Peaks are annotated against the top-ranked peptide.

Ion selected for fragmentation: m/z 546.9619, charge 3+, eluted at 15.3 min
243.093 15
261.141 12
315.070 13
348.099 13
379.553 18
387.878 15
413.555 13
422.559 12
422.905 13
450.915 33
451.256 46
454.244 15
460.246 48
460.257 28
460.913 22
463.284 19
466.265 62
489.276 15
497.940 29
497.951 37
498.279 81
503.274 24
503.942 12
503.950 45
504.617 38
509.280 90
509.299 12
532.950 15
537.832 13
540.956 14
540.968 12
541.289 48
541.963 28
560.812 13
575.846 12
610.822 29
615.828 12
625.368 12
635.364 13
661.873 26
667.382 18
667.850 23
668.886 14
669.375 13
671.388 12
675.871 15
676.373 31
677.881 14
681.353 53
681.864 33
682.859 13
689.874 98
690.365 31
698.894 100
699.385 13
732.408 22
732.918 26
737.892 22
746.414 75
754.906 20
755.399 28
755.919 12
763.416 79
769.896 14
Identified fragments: y8^2 (463.284), y14^2 (698.894), y14^3 (466.265), y15^2 +E (763.416), y15^3 (509.280), b14^2 (689.874), b15^2 +L (746.414), y10-H2O^2 (575.846), y13-NH3^2 (661.873), y15-NH3^2 (754.906), b14-NH3^2 (681.353), prec-H2O^3 (540.956), prec-NH3^3 (541.289)
What it could be:
  [+42.0106]-AEGGGGSRRRAPALLE | very likely, 90%
Molecular formula: C67H115N25O23
Mass error: +2.5 ppm
Bonds covered: 5 of 15
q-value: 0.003
Protein's organism: Mus musculus

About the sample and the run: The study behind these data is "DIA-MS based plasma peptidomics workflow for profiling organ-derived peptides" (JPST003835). Organism: Mus musculus. The study builds a DIA-MS peptidomics workflow for mouse plasma, using organ-derived peptides to make empirical spectral libraries. Peptide extracts from plasma and eleven organs were acquired by DDA and DIA, used to build libraries, and then applied to plasma DIA data. The sample: material: cerebellum; extract: endogenous peptide extract. The peptides went into the measurement without being digested by a protease. Instrument of acquisition: timsTOF HT.